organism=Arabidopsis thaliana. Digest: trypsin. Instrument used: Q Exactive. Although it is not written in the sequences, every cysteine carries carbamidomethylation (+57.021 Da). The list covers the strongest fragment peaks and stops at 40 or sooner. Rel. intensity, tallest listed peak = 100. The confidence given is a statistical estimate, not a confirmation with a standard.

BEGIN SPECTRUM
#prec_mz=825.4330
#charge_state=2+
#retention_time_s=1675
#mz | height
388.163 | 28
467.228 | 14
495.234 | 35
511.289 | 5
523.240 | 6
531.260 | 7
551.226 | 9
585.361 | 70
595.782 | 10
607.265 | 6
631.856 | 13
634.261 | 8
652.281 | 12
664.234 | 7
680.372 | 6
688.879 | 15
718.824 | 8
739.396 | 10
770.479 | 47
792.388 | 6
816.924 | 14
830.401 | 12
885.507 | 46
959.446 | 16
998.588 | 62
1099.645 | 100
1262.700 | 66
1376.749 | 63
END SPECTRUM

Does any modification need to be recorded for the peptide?
No modifications to list.

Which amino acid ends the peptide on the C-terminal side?
K, that is, lysine.

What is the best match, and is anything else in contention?
1. SWNYTLDGKPEVIK - 99%

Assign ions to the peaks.
585.361  y5
770.479  y7
885.507  y8
998.588  y9
1099.645  y10
1262.700  y11
631.856  y11(2+)
1376.749  y12
688.879  y12(2+)
388.163  b3
551.226  b4
652.281  b5
680.372  y12-NH3(2+)
634.261  b5-H2O
816.924  precursor-NH3(2+)

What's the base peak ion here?
m/z 1099.645 is labelled y10, which refers to the last 10 residues (TLDGKPEVIK), charge 1+.

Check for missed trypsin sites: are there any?
Missed sites: 0.

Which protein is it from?
F10B6.35 (Q9LQT7), residues 463 to 476 (other genes whose proteins hold it: 2).

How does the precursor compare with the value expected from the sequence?
Using the theoretical m/z of 825.4303, one obtains an error of +3.3 ppm.